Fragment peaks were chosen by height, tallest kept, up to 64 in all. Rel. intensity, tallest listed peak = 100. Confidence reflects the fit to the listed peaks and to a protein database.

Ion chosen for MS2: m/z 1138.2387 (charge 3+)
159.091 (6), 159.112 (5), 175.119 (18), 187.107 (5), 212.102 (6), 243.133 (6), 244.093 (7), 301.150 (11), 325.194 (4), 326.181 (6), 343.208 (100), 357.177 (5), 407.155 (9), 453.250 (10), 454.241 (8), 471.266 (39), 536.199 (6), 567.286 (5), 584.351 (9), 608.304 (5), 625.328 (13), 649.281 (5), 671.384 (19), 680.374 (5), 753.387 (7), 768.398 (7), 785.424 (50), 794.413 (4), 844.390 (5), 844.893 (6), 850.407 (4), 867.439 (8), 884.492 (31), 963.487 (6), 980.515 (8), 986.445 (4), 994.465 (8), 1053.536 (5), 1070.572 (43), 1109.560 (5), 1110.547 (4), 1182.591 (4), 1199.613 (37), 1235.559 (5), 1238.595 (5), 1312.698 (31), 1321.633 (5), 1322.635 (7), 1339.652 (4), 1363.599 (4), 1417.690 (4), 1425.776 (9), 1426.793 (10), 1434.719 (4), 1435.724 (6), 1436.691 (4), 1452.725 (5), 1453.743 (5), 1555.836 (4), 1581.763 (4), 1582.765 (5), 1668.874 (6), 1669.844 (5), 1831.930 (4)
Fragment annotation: 175.12 y1 +R, 343.21 y3 +PA, 471.27 y4 +Q, 584.35 y5 +L, 671.38 y6 +S, 785.42 y7 +N, 884.49 y8 +V, 1070.57 y9 +W, 1199.61 y10 +E, 1312.70 y11 +L, 1425.78 y12 +I, 1668.87 y14 +NE, 1831.93 y15 +Y, 187.11 b2 +SV, 301.15 b3 +N, 625.33 b6 +PNL, 753.39 b7 +Q, 980.52 b9 +NL, 1109.56 b10 +E, 1238.60 b11 +E, 1339.65 b12 +T, 1452.73 b13 +I, 1581.76 b14 +E, 326.18 y3-NH3, 454.24 y4-NH3, 768.40 y7-NH3, 1053.54 y9-NH3, 1182.59 y10-NH3, 608.30 b6-NH3, 850.41 b8-NH3, 963.49 b9-NH3, 1321.63 b12-H2O, 1434.72 b13-H2O, 159.11 a2, 212.10 NP internal, 243.13 LE internal, 244.09 NE internal, 357.18 NLE internal, 407.16 EYN internal, 536.20 EYNE internal, 567.29 PNLQN internal, 680.37 PNLQNL internal, 159.09 Imm-W, 1322.64 b12-H2O isotope, 1435.72 b13-H2O isotope, 1582.77 b14 isotope
Peptide call: SVNPNLQNLEETIEYNEILEWVNSLQPAR
Conf.: firm
Modifications: none
Monoisotopic mass: 3411.6947 Da
Explained intensity: 86%
Backbone bonds with an ion: 22 of 28
Protein match: E3 ubiquitin-protein ligase NRDP1 (RNF41, Q9H4P4)
Location: 182-210
Neutral mass: 3411.694 Da

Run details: Material from Homo sapiens was analysed. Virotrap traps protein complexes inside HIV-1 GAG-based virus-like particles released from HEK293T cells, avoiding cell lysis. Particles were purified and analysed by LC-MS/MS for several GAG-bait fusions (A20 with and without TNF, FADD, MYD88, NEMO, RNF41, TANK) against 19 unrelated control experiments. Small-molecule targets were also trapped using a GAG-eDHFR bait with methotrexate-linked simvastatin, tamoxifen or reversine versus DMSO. Conditions of this sample: strain: HEK293T; material: virus-like particles; genotype: GAG-RNF41 bait. Proteins were cut into peptides with trypsin. The experiment used HCD for fragmentation.